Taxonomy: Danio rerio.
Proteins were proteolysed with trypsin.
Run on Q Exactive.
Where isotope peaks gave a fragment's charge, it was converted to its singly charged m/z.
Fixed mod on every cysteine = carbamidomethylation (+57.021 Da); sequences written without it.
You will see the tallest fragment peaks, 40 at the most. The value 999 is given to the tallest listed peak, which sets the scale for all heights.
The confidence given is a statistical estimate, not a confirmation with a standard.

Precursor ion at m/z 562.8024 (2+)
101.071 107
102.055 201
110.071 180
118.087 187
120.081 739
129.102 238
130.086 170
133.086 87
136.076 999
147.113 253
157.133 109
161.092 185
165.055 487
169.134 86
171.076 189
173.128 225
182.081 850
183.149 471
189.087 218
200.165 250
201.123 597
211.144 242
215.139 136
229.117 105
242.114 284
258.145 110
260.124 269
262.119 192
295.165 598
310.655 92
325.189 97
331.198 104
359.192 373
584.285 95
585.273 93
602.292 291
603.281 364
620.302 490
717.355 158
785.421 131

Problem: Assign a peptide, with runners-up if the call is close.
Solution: TSAVFNPIIY (confident)

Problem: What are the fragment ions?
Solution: {"120.081": "F immonium", "136.076": "Y immonium", "161.092": "a2", "171.076": "b2-H2O", "182.081": "y1", "183.149": "internal PI-CO", "189.087": "b2", "211.144": "internal PI", "242.114": "b3-H2O", "258.145": "internal SAV", "260.124": "b3", "262.119": "internal FN", "295.165": "y2", "325.189": "internal NPI", "331.198": "a4", "359.192": "b4", "602.292": "b6-H2O", "603.281": "b6-NH3", "620.302": "b6", "717.355": "b7"}

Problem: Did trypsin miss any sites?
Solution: No.

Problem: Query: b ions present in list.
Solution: b2, b3, b4, b6 and b7.

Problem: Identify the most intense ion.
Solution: At m/z 136.076 the ion is Y immonium, which denotes the immonium ion of tyrosine.